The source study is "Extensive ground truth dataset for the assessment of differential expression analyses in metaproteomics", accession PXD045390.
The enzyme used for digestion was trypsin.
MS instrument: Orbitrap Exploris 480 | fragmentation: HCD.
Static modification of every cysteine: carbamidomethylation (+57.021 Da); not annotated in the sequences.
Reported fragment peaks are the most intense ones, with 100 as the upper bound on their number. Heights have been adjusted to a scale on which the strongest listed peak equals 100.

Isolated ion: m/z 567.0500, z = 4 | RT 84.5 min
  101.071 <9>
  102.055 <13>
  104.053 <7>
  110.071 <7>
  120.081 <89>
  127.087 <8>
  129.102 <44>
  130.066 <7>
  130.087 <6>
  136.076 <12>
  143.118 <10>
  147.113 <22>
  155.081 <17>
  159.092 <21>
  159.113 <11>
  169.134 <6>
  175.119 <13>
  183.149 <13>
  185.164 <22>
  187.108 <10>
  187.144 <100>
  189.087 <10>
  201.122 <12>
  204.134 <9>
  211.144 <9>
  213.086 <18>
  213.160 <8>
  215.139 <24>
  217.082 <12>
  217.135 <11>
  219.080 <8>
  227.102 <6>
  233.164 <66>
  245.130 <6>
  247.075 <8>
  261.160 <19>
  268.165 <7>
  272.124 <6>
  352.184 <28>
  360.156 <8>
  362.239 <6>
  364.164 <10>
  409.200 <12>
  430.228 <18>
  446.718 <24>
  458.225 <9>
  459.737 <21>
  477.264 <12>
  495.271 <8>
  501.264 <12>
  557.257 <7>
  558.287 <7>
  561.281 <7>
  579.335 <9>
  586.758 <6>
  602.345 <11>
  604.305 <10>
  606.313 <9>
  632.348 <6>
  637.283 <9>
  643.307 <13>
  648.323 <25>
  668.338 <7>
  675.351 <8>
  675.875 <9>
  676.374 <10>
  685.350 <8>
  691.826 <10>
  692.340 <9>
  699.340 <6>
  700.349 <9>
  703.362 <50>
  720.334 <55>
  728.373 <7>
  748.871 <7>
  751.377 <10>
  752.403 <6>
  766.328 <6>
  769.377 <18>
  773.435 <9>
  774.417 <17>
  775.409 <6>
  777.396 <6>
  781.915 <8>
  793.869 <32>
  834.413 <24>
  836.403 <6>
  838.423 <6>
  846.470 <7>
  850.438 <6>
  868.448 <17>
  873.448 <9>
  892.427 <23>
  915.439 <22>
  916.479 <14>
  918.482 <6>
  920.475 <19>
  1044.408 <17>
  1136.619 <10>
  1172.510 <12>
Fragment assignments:
y1 +K: 147.113
y3 +SK: 362.239
y4 +D: 477.264
y5 +E: 606.313
y6 +P: 703.362
y6++: 352.184
y8 +PD: 915.439
y8++: 458.225
b2 +TI: 215.139
b11++: 602.345
b12++ +F: 675.875
b14++ +PD: 781.915
y1-H2O: 129.102
y1-NH3: 130.087
y6-H2O: 685.350
y12-H2O++: 692.340
a2: 187.144
int. GDV: 272.124
int. FPD: 360.156
int. PEDSK: 557.257
int. PELFPD: 699.340
E immonium: 102.055
H immonium: 110.071
F immonium: 120.081
b12++ isotope: 676.374
Peptide call: TIGDVLKHPELFPDPEDSKK
Confidence: very likely
Also possible: nothing close
Modifications: none | Elemental formula: C102H161N25O33 | Backbone bonds with an ion: 8 of 19 | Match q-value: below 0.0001 | Precursor neutral mass: 2264.171 Da | Residues the ladder does not order: T1-I2, G3-L11, P13-D14, S18-K19
Apparently also in the isolation window: IFGPIKDYECLCGK [z=3] - y2 204.134, b2 261.160, y3 364.164, y5 637.283, y6 766.328, y8 1044.408, y9 1172.510